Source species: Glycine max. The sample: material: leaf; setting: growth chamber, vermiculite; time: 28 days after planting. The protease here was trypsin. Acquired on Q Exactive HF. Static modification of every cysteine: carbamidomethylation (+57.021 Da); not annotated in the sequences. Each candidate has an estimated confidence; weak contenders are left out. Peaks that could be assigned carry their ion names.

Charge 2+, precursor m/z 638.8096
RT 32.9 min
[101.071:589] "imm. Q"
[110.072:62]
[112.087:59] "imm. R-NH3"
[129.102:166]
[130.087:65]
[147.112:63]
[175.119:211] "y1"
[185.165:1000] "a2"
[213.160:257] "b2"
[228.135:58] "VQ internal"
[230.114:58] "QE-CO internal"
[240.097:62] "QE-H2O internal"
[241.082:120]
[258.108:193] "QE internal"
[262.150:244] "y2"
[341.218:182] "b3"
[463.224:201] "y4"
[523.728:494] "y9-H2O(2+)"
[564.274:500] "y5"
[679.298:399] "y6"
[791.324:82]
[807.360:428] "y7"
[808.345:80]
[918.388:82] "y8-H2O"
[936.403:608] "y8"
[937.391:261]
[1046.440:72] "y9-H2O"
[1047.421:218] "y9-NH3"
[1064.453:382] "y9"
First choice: IVQEQDTSNSR
ID confidence: very strong, 99%
Close rivals: -
Modifications: none; Formula: C50H85N17O22; Precursor mass error: -0.7 ppm; Explained intensity: 88%; Backbone bonds with an ion: 8 of 10; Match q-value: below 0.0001; Protein's organism: Glycine max; Measured neutral mass: 1275.605 Da